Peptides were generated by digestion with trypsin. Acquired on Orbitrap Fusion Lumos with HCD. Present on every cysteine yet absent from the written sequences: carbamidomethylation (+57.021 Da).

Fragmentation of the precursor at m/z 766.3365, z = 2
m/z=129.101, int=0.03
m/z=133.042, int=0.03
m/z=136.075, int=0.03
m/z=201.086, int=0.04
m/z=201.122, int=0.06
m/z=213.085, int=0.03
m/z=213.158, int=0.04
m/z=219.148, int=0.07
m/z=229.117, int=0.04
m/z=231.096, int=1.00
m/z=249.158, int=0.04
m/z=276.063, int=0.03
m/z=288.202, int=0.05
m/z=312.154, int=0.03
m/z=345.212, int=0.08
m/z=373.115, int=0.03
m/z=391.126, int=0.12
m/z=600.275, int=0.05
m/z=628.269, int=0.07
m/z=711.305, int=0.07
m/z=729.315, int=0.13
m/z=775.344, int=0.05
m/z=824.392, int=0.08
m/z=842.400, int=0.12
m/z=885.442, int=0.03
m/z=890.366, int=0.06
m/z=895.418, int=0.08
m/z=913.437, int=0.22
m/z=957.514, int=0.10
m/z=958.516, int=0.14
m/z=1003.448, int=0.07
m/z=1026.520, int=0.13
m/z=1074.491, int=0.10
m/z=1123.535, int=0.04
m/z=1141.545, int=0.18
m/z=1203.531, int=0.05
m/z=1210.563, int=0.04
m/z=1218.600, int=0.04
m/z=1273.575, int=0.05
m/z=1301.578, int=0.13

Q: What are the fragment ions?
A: 133.042: immonium C(cam) | 201.122: LD-CO internal | 213.085: y2-H2O | 219.148: a2 | 229.117: LD internal | 231.096: y2 | 276.063: DC internal | 373.115: y3-H2O | 391.126: y3 | 600.275: a5 | 628.269: b5 | 711.305: b6-H2O | 729.315: b6 | 824.392: b7-H2O | 842.400: b7 | 885.442: a8 | 895.418: b8-H2O | 913.437: b8 | 1026.520: b9 | 1123.535: b10-H2O | 1141.545: b10 | 1273.575: a11 | 1301.578: b11

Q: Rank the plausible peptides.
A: FVDEHTLALDCPD
Estimated confidence: 0.99

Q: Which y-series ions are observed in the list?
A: y2 and y3.